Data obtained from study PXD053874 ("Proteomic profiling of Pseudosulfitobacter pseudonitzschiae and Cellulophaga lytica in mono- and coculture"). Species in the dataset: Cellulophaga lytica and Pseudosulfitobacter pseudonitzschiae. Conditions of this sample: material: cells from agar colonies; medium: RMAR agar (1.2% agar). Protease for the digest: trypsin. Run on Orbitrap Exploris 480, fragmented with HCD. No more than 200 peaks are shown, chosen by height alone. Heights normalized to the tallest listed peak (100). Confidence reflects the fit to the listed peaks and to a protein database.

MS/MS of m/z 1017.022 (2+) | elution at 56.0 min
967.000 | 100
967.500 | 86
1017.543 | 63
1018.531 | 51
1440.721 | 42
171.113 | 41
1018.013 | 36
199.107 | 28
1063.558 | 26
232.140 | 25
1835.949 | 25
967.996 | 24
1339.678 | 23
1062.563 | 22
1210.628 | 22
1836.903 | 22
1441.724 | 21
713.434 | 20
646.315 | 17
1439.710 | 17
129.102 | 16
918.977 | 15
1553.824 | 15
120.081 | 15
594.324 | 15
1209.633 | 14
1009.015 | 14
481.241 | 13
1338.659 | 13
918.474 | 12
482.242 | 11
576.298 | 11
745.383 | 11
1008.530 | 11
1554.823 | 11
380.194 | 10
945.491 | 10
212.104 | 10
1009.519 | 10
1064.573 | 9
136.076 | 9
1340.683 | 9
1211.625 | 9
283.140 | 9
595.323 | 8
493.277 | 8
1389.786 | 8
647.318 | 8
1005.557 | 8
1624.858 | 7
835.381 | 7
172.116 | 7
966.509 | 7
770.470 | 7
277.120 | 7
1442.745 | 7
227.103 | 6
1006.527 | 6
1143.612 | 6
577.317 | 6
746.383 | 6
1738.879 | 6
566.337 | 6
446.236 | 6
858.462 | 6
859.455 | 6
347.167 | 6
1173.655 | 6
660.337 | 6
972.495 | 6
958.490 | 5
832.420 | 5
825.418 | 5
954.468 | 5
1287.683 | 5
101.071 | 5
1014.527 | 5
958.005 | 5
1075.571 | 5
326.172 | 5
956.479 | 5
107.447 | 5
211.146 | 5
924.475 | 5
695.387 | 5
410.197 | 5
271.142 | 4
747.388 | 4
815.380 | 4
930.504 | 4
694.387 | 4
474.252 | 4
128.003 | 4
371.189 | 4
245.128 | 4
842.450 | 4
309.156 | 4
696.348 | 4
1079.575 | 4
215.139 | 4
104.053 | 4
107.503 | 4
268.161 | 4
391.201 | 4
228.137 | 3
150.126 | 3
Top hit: TPPNALTEFGFLVAEVDGR
Confidence: confident
Chemical formula: C92H141N23O29; Monoisotopic mass: 2032.0266 Da; Intensity explained: 27%; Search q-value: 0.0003; Observed mass: 2032.029 Da; Specificity: one end was not made by the enzyme; Order taken from the database: P3-N4, G10-F11, A14-E15, G18-R19
Fragment assignments: 232.140 (y2), 347.167 (y3), 446.236 (y4), 646.315 (y6), 745.383 (y7), 858.462 (y8), 1062.563 (y10), 1209.633 (y11), 1338.659 (y12), 1439.710 (y13), 966.509 (y18(2+)), 199.107 (b2), 410.197 (b4), 481.241 (b5), 594.324 (b6), 954.468 (b9-NH3), 171.113 (a2), 268.161 (a3), 283.140 (PNA internal), 309.156 (PPN internal), 380.194 (PPNA internal), 493.277 (PPNAL internal), 120.081 (imm. F), 172.116 (a2 M+1), 595.323 (b6 M+1), 647.318 (y6 M+1), 746.383 (y7 M+1), 747.388 (y7 M+2), 1063.558 (y10 M+1)